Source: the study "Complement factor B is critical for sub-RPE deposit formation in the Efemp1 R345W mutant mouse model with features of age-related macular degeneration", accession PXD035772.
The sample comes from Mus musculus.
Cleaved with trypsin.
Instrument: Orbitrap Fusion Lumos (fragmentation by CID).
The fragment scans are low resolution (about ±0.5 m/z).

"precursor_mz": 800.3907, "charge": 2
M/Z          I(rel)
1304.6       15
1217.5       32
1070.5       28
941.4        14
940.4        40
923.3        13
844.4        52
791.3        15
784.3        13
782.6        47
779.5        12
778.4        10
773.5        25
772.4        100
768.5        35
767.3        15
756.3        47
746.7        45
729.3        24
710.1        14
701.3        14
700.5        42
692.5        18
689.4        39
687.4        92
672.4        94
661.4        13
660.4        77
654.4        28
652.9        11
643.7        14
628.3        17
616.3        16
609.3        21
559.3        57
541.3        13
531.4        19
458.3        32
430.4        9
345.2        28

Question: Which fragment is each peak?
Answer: 756.3 [y6+], 940.4 [y8+ +PS], 430.4 [b2+ +[+229.1629]-LS], 531.4 [b3+ +T], 660.4 [b4+ +E], 844.4 [b6+ +PS], 1070.5 [b8+ +PE], 1217.5 [b9+ +F], 1304.6 [b10+ +S], 923.3 [y8-NH3+], 729.3 [a5+], 791.3 [parent-H2O++], 661.4 [b4+ isotope], 941.4 [y8+ isotope]

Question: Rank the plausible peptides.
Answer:
1. [+229.1629]-LSTEPSPEFSNY, 99%

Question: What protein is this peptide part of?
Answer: Reticulon-4 (Rtn4, Q99P72), residues 685 to 696.

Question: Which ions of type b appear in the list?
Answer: b2, b3, b4, b6, b8, b9 and b10.

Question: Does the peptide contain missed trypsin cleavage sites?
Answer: None were missed.